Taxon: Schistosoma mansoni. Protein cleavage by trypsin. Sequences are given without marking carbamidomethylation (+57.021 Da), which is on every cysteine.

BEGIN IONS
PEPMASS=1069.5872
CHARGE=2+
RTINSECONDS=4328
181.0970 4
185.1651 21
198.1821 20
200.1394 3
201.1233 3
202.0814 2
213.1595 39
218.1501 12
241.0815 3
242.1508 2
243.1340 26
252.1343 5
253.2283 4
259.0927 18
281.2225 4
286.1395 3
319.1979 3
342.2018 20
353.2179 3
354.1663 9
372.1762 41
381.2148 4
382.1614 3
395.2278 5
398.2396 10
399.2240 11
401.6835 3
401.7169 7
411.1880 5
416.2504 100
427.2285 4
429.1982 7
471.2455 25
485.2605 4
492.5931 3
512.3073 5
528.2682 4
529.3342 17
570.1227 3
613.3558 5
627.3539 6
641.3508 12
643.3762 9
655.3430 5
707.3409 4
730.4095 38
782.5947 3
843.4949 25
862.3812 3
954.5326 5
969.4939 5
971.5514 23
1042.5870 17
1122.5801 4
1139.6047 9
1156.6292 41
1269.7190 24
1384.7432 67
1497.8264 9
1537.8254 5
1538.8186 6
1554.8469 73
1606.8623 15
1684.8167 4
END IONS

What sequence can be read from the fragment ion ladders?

Converting the precursor at m/z 1069.5872 (2+) to neutral mass gives 2137.160 Da.

Beginning at water plus a proton (19.018), read the y ions from the C-terminus:
y2 218.1501: +199.1323 = perhaps A + K (order unknown)
y3 319.1979: +101.0478 = T
y4 416.2504: +97.0525 = P
y5 529.3342: +113.0838 = L/I
y6 643.3762: +114.0420 = N
y7 730.4095: +87.0333 = S
y8 843.4949: +113.0854 = L/I
y9 971.5514: +128.0565 = Q
y10 1042.5870: +71.0356 = A
y11 1156.6292: +114.0422 = N
y12 1269.7190: +113.0898 = L/I
y13 1384.7432: +115.0242 = D
y14 1497.8264: +113.0832 = L/I
y15 1554.8469: +57.0205 = G
Gap from the last y ion to MH+: 583.32 = an unresolved gap

Here is the b series, read from the N-terminus and starting from a proton (1.007):
b2 213.1595: +212.1522 = perhaps L/I + V (order unknown)
b3 342.2018: +129.0423 = E
b4 471.2455: +129.0437 = E
b6 641.3508: +170.1053 = perhaps A + V, or G + L/I (order unknown)

Across the two ladders, b 471.2455 to the complement of y 1554.8469: 113.08 = L/I

Putting the steps together: [gap 212.1522]EELGLDLNAQLSNLPT[gap 199.1323]. This is not a full sequence. Read L as L or I.

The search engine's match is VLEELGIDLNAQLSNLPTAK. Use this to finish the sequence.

212.1522 Da is VL, whose residues add up to 212.152.
199.1323 Da is AK, whose residues add up to 199.132.
Whole peptide: calculated 2137.163 Da, measured 2137.160.

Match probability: 0.99
Interpreted peaks: 416.25: y4, 1554.85: y15, 1384.74: y13, 1156.63: y11, 372.18: internal LEE, 213.16: b2, 730.41: y7, 243.13: internal LE, 471.25: b4, 843.49: y8, 1269.72: y12, 971.55: y9, 185.17: a2, 342.20: b3, 259.09: internal EE, 1042.59: y10, 529.33: y5, 218.15: y2, 641.35: b6, 399.22: y4-17, 398.24: y4-18, 643.38: y6, 354.17: internal LEE-18, 1497.83: y14, 1139.60: y11-17, 429.20: internal EELG, 1538.82: y15-17+i, 512.31: y5-17, 1537.83: y15-17, 613.36: a6, 954.53: y9-17, 485.26: internal LEEL, 427.23: internal LNAQ, 241.08: internal EE-18, 319.20: y3, 286.14: internal GID, 201.12: y2-17, 200.14: y2-18, 242.15: internal QL, 202.08: internal SN